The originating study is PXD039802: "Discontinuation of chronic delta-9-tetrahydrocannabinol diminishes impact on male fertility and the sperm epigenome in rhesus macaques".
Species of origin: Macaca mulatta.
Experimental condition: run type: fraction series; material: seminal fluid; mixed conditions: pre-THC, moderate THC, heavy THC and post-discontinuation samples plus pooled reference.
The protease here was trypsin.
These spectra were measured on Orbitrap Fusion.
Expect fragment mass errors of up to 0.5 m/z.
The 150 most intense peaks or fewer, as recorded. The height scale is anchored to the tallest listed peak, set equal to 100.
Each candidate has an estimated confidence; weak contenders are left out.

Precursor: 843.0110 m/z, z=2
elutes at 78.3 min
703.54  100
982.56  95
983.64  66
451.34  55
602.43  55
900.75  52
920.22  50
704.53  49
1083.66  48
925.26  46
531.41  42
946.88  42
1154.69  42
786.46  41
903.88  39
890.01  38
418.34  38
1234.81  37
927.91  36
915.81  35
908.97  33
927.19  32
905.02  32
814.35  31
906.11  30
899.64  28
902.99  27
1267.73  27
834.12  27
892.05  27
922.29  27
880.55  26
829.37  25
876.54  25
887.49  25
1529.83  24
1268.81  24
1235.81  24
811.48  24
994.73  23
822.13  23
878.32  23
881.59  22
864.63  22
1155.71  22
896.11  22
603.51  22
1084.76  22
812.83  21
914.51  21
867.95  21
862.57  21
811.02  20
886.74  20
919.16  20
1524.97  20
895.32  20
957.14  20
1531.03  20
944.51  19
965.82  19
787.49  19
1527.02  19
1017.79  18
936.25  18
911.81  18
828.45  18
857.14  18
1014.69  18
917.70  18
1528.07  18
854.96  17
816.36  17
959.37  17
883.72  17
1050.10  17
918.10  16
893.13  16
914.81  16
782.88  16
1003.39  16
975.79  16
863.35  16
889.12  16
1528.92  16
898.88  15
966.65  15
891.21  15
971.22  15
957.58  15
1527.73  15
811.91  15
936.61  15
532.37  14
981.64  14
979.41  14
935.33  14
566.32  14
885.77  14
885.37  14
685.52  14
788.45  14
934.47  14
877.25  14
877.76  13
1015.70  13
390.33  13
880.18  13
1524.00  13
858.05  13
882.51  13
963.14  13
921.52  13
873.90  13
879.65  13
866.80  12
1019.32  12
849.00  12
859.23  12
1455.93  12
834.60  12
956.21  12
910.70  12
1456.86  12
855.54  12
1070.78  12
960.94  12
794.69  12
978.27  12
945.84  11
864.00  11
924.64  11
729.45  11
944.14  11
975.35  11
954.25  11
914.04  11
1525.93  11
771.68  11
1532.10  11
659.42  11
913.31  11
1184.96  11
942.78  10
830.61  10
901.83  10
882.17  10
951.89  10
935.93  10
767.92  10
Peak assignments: y1 at 451.34, y2 at 566.32, y3 at 729.45, y4 at 786.46, y6 at 982.56, y7 at 1083.66, y8 at 1154.69, y9 at 1267.73, b1 at 418.34, b2 at 531.41, b3 at 602.43, b4 at 703.54, b6 at 899.64, b9 at 1234.81, b4-H2O at 685.52, a1 at 390.33, parent-H2O^2+ at 834.12, b2 isotope at 532.37, b3 isotope at 603.51, b4 isotope at 704.53, y4 isotope at 787.49, y6 isotope at 983.64, y7 isotope at 1084.76, y8 isotope at 1155.71, b9 isotope at 1235.81, y9 isotope at 1268.81
Leading candidate: [TMTpro]-LIATPVGYDK[TMTpro]
Posterior probability: 99%
Calculated mass: 1684.0057 Da
Precursor error: +1.1 ppm
Matched intensity: 30%
Bond coverage: 8 of 9
Measured neutral mass: 1684.007 Da
Termini: one end was not made by the enzyme
Order not shown by the fragments: P5-V6